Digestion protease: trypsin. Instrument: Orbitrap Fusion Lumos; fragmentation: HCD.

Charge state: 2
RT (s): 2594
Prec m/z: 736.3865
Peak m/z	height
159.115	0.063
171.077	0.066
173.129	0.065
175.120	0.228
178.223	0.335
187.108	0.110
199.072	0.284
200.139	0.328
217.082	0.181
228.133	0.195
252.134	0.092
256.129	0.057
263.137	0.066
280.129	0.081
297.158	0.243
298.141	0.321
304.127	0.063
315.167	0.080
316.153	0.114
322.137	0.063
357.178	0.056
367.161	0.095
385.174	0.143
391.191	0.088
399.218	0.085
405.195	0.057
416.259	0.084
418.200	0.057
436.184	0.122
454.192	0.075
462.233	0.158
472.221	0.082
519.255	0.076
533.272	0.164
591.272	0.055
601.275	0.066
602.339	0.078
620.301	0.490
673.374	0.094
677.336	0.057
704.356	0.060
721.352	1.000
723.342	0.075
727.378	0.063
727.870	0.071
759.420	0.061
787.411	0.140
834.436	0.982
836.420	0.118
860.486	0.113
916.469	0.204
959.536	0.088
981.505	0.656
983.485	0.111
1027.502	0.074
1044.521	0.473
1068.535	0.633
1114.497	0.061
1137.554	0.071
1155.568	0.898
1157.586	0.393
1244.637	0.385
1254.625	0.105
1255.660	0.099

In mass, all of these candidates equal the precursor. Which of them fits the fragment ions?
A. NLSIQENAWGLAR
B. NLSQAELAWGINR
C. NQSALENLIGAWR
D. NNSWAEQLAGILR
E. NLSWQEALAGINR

Choice A (NLSIQENAWGLAR).

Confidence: 99%
Peak assignments:
y9	1044.52
y10	1157.59
y11	1244.64
a2	200.14
b3-17	298.14
b3-18	297.16
y1	175.12
y8	916.47
b2	228.13
y7	787.41
y6	673.37
y4	416.26
b3	315.17
y5	602.34
y9-17	1027.50
precursor-17^2	727.87
precursor-18^2	727.38